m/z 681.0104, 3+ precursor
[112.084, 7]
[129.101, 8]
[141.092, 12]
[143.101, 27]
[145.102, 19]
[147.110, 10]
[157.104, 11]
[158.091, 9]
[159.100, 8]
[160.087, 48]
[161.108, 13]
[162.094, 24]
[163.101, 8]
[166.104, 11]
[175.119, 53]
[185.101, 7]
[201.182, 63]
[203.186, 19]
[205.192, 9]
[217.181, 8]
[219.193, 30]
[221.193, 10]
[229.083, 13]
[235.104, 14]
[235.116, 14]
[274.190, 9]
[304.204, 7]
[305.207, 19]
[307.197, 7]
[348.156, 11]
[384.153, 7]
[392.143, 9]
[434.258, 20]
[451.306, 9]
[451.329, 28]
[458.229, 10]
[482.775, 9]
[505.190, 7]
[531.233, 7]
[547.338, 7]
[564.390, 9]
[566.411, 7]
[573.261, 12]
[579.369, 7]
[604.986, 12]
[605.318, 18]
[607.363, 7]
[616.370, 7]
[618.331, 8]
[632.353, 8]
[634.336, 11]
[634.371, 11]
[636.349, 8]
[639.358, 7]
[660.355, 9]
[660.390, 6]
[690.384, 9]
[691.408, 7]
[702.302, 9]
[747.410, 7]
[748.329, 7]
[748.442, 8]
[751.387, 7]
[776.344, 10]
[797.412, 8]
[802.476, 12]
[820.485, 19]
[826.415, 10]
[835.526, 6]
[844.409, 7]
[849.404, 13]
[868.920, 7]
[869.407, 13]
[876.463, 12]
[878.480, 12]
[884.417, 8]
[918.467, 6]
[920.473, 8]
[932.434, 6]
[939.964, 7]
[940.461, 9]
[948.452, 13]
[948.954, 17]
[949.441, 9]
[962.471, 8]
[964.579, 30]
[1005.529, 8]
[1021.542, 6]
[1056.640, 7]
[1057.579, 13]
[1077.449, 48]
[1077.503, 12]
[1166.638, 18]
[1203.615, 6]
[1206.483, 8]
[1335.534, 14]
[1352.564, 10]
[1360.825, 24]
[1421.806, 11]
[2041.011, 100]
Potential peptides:
1) (ac)-ADFEDRVSDEEK(itraq8)VR - almost certain
PTMs: acetylation on the N-terminus and an iTRAQ 8-plex tag on K12 | Formula: C79[13C]7H137N24[15N]O32 | Error: +1.3 ppm | Share of listed intensity explained: 28% | Bonds covered: 9 of 13 | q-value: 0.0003 | Species: Mus musculus | Measured neutral mass: 2040.009 Da | Order taken from the database: A1-D2, F3-E4, R6-V7, S8-D9
Peaks accounted for: y1 at 175.119; y2 at 274.190; y4 at 835.526; y5 at 964.579; y7 at 1166.638; y9 at 1421.806; y12+++ at 604.986; b2 at 229.083; b4 at 505.190; b9 at 1077.449; b10 at 1206.483; b11 at 1335.534; b12++ at 884.417; y1-NH3 at 158.091; a3 at 348.156; parent at 2041.011; y12+++ M+1 at 605.318

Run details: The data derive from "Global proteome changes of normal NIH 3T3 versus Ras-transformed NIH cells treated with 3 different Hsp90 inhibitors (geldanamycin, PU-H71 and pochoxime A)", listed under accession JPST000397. The material is from Mus musculus. Sample conditions: material: cultured fibroblast cells; time: 24 h treatment; medium: DMEM with 10% fetal bovine serum; mixed in run: normal NIH-3T3 and Ras-transformed NIH-3T3 cells treated with vehicle (DMSO), geldanamycin, PU-H71 or pochoxime A. Proteins were subjected to digestion with trypsin. Data acquired on TripleTOF 5600.